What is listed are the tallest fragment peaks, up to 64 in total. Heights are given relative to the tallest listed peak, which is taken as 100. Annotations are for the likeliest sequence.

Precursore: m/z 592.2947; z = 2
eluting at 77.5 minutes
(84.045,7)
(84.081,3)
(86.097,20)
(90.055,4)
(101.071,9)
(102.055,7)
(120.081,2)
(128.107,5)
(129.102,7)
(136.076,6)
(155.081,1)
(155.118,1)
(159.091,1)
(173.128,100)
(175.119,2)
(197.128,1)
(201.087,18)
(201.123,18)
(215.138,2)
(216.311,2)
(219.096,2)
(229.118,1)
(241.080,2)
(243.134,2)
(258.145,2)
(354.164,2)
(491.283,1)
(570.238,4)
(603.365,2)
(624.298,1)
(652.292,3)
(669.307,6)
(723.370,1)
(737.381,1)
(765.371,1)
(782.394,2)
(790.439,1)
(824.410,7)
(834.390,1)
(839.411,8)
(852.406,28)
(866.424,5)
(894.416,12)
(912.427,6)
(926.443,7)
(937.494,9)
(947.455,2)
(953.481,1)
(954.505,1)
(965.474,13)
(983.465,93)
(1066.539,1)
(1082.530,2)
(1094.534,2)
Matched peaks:
90.055	y1 +A
219.096	y2 +E
570.238	y5 +SE[Cation:Na]I
669.307	y6 +V
782.394	y7 +I
839.411	y8 +G
926.443	y9 +S
983.465	y10 +G
1082.530	y11 +V
201.123	b2 +TV
258.145	b3 +G
852.406	b9
1094.534	b11 +IE
201.087	y2-H2O
834.390	b9-H2O
173.128	a2
824.410	a9
1066.539	a11
215.138	int. IE-CO
243.134	int. IE
84.045	imm(E-H2O)
86.097	imm(L/I)
102.055	imm(E)
Match: TVGSGIVSEIEA with a sodium ion in place of a proton (+21.982 Da) (unlocalised)
P(correct): 90%
Close rivals: n/a
From protein: Elongation factor Tu (tuf, P72483) | Position in protein: 387-398 | Taxon: Streptococcus mutans | Measured neutral mass: 1182.575 Da

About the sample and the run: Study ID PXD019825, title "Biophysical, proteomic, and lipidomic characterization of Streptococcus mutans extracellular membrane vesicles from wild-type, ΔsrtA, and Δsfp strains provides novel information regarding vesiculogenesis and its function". The origin of the sample is Streptococcus mutans serotype C. Sample details: material: cytoplasmic membrane; medium: Terleckyj defined medium; genotype: wild type. Digestion was done with trypsin. MS used: Q Exactive HF.